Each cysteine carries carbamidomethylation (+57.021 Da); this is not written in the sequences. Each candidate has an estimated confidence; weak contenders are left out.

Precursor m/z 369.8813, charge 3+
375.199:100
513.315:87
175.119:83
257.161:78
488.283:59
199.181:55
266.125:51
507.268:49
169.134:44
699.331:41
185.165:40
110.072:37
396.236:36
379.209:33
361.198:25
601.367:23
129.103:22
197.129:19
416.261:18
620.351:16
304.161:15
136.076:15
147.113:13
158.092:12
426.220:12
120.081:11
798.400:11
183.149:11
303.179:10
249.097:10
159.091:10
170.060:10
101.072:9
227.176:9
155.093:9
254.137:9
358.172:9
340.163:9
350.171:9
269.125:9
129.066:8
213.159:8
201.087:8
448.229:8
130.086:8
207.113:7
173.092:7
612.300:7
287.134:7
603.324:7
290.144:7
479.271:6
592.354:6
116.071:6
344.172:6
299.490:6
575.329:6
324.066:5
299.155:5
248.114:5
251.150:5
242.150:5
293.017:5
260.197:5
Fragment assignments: 101.072 (immonium Q), 110.072 (immonium H), 158.092 (y1-17), 173.092 (internal AE-28), 175.119 (y1), 199.181 (internal LL-28), 201.087 (internal AE), 227.176 (internal LL), 242.150 (internal QL), 248.114 (b2-18), 249.097 (b2-17), 254.137 (b4^2), 266.125 (b2), 287.134 (y2-17), 304.161 (y2), 358.172 (y3-17), 361.198 (b3-18), 375.199 (y3), 379.209 (b3), 479.271 (a4), 488.283 (y4), 507.268 (b4), 592.354 (a5), 601.367 (y5), 603.324 (b5-17), 620.351 (b5)
Rank 1: HQLQLLAER
Probability correct: 99%
Modifications: none
Bond coverage: 7 of 8
Taxon: Mus musculus
Observed mass: 1106.622 Da

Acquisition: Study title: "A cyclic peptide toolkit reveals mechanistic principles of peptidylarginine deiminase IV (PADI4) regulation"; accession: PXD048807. The specimen is from Mus musculus. Sample details: strain: E14 mouse embryonic stem cells; material: cell lysate; genotype: stable expression of human PADI4; extract: cyclic peptide pull-down. Proteolysis was carried out with trypsin. Spectra were recorded on Q Exactive using HCD fragmentation.